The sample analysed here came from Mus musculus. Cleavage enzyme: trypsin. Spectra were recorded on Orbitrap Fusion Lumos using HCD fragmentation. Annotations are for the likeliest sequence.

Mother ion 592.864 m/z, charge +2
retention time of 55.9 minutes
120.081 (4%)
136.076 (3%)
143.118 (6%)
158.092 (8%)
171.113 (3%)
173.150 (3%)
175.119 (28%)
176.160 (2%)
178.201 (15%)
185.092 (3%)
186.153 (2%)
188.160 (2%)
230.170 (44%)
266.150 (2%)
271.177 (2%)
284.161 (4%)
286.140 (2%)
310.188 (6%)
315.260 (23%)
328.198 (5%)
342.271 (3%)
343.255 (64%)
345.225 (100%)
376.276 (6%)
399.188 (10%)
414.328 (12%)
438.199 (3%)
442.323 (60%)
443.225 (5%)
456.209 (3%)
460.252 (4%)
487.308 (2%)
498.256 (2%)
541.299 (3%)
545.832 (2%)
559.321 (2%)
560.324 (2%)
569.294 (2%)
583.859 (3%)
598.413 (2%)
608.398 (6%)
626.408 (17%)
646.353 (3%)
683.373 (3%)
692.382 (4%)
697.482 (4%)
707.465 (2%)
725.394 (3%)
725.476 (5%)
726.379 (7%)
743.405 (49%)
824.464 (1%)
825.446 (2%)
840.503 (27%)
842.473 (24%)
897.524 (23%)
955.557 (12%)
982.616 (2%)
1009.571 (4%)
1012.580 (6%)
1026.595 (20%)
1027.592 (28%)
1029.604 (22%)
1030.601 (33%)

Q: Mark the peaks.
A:
175.119 y1
345.225 y3
460.252 y4
559.321 y5
646.353 y6
743.405 y7
842.473 y8
343.255 b1
442.323 b2
626.408 b4
725.476 b5
840.503 b6
897.524 b7
158.092 y1-NH3
271.177 y2-NH3
328.198 y3-NH3
443.225 y4-NH3
725.394 y7-H2O
726.379 y7-NH3
824.464 y8-H2O
825.446 y8-NH3
608.398 b4-H2O
707.465 b5-H2O
315.260 a1
414.328 a2
598.413 a4
697.482 a5
583.859 precursor-H2O²⁺
143.118 int. GI-CO
171.113 int. GI
185.092 int. PS
266.150 int. VPS-H2O
284.161 int. VPS
286.140 int. N(deam)GI
399.188 int. PSVN(deam)
456.209 int. PSVN(deam)G
569.294 int. PSVN(deam)GI
230.170 tag ion

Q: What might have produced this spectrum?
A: (tmt)-LVPSVN(deam)GIR, probability 0.99

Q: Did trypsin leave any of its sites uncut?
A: There are none.

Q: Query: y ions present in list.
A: y1, y3, y4, y5, y6, y7 and y8.